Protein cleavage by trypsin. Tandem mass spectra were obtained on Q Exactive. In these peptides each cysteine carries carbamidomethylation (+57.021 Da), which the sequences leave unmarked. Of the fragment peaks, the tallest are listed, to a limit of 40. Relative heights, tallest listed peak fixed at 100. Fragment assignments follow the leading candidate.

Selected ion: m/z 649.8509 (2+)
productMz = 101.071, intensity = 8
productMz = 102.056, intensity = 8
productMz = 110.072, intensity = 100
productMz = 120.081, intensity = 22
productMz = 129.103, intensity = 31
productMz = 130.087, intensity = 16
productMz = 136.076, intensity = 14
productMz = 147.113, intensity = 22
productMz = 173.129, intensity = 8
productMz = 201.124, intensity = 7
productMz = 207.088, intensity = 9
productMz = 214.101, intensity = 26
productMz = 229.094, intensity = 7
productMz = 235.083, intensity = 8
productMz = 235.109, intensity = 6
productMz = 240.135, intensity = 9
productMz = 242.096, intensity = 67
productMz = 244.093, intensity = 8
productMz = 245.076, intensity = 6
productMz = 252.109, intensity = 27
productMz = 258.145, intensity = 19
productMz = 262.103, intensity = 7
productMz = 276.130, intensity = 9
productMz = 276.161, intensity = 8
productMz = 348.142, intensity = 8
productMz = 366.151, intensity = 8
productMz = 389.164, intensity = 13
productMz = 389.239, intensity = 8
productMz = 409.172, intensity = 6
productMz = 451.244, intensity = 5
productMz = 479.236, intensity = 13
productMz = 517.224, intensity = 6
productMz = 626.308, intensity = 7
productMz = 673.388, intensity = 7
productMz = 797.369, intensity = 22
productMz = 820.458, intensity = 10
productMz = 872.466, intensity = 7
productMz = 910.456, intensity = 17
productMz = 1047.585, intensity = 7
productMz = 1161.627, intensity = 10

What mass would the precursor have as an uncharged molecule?
1297.687 Da, the result of (m/z minus 1.00728) times 2.

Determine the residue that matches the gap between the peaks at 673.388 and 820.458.
Gap of 147.070 observed, consistent with residue mass 147.068 for phenylalanine (F).

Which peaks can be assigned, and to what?
147.113 y(1); 389.239 y(3); 673.388 y(6); 820.458 y(7); 1047.585 y(9); 1161.627 y(10); 252.109 b(2); 366.151 b(3); 479.236 b(4); 626.308 b(5); 797.369 b(7); 910.456 b(8); 129.103 y(1)-H2O; 130.087 y(1)-NH3; 258.145 y(2)-H2O; 235.083 b(2)-NH3; 348.142 b(3)-H2O; 451.244 a(4); 229.094 internal NN; 110.072 immonium H; 120.081 immonium F

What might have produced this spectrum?
HNNIFGNILQ(+0.98)K
Confidence: 99%

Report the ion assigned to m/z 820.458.
It is y(7) at m/z 820.458: the last 7 residues (FGNILQK), charge 1+.

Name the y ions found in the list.
y1, y3, y6, y7, y9 and y10.

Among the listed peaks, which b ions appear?
b2, b3, b4, b5, b7 and b8.